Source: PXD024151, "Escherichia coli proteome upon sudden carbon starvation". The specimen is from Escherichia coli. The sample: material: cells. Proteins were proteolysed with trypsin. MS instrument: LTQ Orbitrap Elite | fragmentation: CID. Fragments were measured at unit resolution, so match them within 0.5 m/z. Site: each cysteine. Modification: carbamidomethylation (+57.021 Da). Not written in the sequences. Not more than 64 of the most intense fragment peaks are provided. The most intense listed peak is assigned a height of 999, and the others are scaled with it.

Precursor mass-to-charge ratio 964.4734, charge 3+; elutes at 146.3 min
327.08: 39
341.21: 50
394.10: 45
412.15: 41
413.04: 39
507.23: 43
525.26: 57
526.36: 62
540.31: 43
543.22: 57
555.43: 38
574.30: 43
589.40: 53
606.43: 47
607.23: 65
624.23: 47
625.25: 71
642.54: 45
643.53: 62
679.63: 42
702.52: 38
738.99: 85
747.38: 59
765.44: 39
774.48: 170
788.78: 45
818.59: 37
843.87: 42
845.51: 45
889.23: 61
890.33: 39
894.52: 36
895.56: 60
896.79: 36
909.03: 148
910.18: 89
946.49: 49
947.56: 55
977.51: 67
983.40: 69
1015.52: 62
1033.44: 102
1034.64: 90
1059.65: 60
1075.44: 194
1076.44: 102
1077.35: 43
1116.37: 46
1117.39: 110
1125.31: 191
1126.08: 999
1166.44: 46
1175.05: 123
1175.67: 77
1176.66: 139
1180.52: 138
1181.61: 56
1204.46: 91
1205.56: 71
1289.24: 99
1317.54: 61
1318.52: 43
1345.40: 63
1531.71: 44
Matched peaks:
ion	m/z
y_5	574.30
y_7	774.48
y_8	889.23
y_10	1075.44
y_11	1204.46
y_12	1317.54
y_20(2+)	1125.31
y_21(2+)	1175.05
b_5	543.22
b_16(2+)	909.03
b_19(2+)	1059.65
y_3-18	341.21
b_4-18	412.15
b_5-18	525.26
b_6-18	624.23
y_8 isotope	890.33
y_10 isotope	1076.44
y_11 isotope	1205.56
y_12 isotope	1318.52
Interpretation: TTINLVPENEVLNVLEGEDAETNALR and a calcium ion in place of two protons (+37.947 Da), position not fixed by the fragments
Estimated confidence: 40%
Alternative assignments: none